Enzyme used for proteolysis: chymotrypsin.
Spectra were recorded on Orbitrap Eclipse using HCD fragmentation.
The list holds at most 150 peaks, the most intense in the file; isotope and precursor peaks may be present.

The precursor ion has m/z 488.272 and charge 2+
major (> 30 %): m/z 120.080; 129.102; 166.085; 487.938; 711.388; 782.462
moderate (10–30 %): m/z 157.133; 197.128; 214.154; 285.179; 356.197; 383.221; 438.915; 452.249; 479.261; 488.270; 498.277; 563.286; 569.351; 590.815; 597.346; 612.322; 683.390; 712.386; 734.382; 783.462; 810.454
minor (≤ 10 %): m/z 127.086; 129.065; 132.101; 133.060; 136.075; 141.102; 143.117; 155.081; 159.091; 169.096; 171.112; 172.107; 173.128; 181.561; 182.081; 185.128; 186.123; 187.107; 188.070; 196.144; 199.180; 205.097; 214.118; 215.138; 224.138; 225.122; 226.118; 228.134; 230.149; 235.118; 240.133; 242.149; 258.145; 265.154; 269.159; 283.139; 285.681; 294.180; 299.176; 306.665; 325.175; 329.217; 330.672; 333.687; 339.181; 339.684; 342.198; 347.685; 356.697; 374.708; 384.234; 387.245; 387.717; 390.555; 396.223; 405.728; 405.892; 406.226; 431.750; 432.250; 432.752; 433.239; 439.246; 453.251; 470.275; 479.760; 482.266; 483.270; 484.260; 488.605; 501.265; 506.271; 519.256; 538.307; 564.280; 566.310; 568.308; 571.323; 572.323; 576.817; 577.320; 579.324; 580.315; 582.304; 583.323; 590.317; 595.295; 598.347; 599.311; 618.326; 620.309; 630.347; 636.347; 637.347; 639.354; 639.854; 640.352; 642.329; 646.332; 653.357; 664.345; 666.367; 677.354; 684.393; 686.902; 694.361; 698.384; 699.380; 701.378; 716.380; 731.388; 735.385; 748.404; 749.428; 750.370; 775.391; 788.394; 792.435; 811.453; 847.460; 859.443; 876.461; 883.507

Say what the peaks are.
120.080 immonium F, 166.085 y1, 228.134 b2, 265.154 y2, 299.176 b5 2+, 347.685 b6-NH3 2+, 356.197 b6 2+, 356.697 b6 2+ isotope, 374.708 y6 2+, 384.234 b3, 405.728 b7 2+, 406.226 b7 2+ isotope, 479.261 precursor-H2O 2+, 479.760 precursor-H2O 2+ isotope, 484.260 int. RNVN, 488.270 precursor 2+, 498.277 b4, 569.351 a5, 580.315 b5-NH3, 597.346 b5, 598.347 b5 isotope, 683.390 a6, 684.393 a6 isotope, 694.361 b6-NH3, 711.388 b6, 712.386 b6 isotope, 731.388 y6-NH3, 748.404 y6, 782.462 a7, 783.462 a7 isotope, 792.435 b7-H2O, 810.454 b7, 811.453 b7 isotope, 859.443 y7-NH3, 876.461 y7

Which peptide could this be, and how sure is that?
1. VQRNVNVF, almost certain

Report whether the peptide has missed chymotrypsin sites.
No missed sites.

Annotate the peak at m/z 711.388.
That's b6 at m/z 711.388, in other words the first 6 residues (VQRNVN), charge 1+.